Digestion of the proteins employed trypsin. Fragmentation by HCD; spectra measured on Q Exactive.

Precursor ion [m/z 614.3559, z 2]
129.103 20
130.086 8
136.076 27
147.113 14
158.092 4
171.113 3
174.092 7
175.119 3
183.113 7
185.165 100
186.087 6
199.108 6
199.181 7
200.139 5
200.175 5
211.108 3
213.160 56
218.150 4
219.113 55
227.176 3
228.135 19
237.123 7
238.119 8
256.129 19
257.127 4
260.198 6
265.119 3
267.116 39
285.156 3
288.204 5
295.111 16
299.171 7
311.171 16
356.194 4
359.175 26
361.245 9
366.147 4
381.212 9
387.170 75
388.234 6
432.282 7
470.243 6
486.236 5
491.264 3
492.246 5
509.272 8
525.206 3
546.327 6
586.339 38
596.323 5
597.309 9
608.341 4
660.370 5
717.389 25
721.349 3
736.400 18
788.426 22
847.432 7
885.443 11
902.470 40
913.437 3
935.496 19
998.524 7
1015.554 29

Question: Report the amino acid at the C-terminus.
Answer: The residue is lysine (K).

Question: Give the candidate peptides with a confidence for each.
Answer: VIINAGNNATLK [confident]

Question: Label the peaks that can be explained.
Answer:
129.103 → y1-H2O
130.086 → y1-NH3
147.113 → y1
185.165 → a2
213.160 → b2
260.198 → y2
299.171 → int(INA)
356.194 → int(INAG)
361.245 → y3
432.282 → y4
546.327 → y5
660.370 → y6
717.389 → y7
788.426 → y8
885.443 → y9-NH3
902.470 → y9
998.524 → y10-NH3
1015.554 → y10

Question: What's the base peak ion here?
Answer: The signal at m/z 185.165 corresponds to a2, namely the first 2 residues (VI), charge 1+, minus CO.

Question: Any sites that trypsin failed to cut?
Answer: It has none.

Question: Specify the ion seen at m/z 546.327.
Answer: m/z 546.327 is identified as y5, representing the last 5 residues (NATLK), charge 1+.

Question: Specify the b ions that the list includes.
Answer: b2.